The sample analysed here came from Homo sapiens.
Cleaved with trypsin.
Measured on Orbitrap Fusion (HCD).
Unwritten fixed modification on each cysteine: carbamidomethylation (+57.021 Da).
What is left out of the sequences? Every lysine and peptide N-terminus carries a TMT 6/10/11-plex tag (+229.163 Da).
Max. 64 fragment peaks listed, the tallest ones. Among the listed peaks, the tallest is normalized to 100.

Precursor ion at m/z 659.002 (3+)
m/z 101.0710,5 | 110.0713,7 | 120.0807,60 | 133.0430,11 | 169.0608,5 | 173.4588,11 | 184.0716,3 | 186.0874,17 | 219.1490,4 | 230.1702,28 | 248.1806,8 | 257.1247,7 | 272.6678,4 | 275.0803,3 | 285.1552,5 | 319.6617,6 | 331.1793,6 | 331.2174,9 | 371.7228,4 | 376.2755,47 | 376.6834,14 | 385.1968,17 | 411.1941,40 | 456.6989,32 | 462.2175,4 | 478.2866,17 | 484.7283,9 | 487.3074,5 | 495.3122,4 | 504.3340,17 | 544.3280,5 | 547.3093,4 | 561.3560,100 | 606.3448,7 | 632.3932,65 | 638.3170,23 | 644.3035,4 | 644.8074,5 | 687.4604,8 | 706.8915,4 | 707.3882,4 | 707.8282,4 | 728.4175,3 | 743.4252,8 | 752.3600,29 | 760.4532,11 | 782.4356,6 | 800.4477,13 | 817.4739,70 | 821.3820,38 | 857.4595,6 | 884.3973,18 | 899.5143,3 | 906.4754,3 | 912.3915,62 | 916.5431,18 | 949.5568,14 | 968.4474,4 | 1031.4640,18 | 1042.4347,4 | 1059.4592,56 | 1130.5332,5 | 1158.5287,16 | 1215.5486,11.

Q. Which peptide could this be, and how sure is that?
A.
* TFCNCFVGQAGQK (very strong, 99%)

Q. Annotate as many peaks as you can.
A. 376.28 is y(1), 504.33 is y(2), 561.36 is y(3), 632.39 is y(4), 760.45 is y(5), 817.47 is y(6), 916.54 is y(7), 331.22 is b(1), 478.29 is b(2), 638.32 is b(3), 752.36 is b(4), 912.39 is b(5), 1059.46 is b(6), 1158.53 is b(7), 1215.55 is b(8), 487.31 is y(2)-NH3, 544.33 is y(3)-NH3, 272.67 is y(3)-NH3^2, 743.43 is y(5)-NH3, 800.45 is y(6)-NH3, 899.51 is y(7)-NH3, 1042.43 is b(6)-NH3, 884.40 is a(5), 1031.46 is a(6), 1130.53 is a(7), 186.09 is GQ internal, 257.12 is GQA internal, 275.08 is CN internal, 285.16 is VGQ internal, 101.07 is imm(Q), 120.08 is imm(F), 133.04 is imm(C(cam)), 230.17 is whole tag

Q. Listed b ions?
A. b1, b2, b3, b4, b5, b6, b7 and b8.